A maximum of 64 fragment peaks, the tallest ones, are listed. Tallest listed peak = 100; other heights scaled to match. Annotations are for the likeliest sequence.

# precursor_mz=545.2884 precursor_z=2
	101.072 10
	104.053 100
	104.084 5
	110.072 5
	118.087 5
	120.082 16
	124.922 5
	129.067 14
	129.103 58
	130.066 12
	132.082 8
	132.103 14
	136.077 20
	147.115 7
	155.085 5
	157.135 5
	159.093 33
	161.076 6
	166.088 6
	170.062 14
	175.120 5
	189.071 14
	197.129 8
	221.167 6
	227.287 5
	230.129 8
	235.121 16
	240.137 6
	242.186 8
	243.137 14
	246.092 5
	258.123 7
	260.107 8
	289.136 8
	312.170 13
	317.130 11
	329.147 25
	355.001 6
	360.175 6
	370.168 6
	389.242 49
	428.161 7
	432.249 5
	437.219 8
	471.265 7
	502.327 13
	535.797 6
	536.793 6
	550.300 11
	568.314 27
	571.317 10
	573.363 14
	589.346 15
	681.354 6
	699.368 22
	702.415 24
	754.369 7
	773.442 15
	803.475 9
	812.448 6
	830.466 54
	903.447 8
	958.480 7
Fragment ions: 101.07 (a2); 104.05 (immonium M); 129.07 (b2); 132.10 (y1); 161.08 (int(GM-CO)); 189.07 (int(GM)); 242.19 (int(IK)); 243.14 (y2-H2O); 246.09 (int(GMG)); 260.11 (b3); 289.14 (a4); 317.13 (b4); 329.15 (int(GAEA)); 389.24 (y3); 502.33 (y4); 573.36 (y5); 702.42 (y6); 773.44 (y7); 812.45 (y8-H2O); 830.47 (y8); 958.48 (b10)
Proposed peptide: AGMGAEAIKEL
How sure: 0.99
Other candidates: none
Mods: none
Theoretical neutral mass: 1088.5536 Da
Matched intensity: 48%
Cleavages seen: 8 of 10
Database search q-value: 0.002
From protein: DNA-directed RNA polymerase subunit beta' (rpoC, A0A1M6LZ86)
Position in protein: 168-178
Precursor neutral mass: 1088.562 Da
Termini: one end was not made by the enzyme
Order not fixed by the main ion series: A1-G2, K9-E10

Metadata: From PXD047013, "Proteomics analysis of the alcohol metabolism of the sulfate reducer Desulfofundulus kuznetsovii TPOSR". The sample originates from Desulfofundulus sp. TPOSR. Sample details: strain: TPOSR (DSM 110707); genome: GCF_011393055.1; material: cells; treatment: methanol (20 mM) as electron donor; time: mid-exponential phase. Protein cleavage by trypsin. Acquisition: HCD on Orbitrap Exploris 480.